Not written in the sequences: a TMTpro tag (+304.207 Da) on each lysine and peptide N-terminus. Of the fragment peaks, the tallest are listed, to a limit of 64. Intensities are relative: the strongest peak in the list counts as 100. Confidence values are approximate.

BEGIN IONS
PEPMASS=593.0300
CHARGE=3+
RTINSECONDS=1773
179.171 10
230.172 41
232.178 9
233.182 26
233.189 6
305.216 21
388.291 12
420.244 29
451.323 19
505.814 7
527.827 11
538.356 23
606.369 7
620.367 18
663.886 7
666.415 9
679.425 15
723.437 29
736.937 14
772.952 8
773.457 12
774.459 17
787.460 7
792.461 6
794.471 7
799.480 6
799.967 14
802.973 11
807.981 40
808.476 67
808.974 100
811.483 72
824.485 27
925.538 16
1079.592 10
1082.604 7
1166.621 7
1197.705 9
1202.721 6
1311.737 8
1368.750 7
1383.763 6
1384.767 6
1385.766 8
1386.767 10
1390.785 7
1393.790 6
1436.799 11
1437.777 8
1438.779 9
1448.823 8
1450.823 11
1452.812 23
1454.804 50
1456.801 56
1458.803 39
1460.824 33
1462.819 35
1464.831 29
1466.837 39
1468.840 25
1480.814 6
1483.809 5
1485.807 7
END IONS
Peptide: DKTTGQSK
Certainty: very strong
Alternative assignments: nothing close
Modified residues: only the fixed ones
Theoretical neutral mass: 1776.0563 Da
Mass error: +6.7 ppm
Intensity explained: 19%
Backbone bonds with an ion: 7 of 7
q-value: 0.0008
Observed mass: 1776.068 Da
Identified fragments: 305.216: tag ion, 420.244: b1, 451.323: y1, 527.827: b4(2+), 538.356: y2, 620.367: b6(2+), 663.886: b7(2+), 666.415: y3, 679.425: y7(2+), 723.437: y4, 824.485: y5, 925.538: y6

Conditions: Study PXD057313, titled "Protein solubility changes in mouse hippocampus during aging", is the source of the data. Biological source: Mus musculus. Sample details: run type: fraction series; material: hippocampus; fraction: 6. Proteolytic enzyme: trypsin. Spectra from Orbitrap Exploris 480, fragmentation method HCD.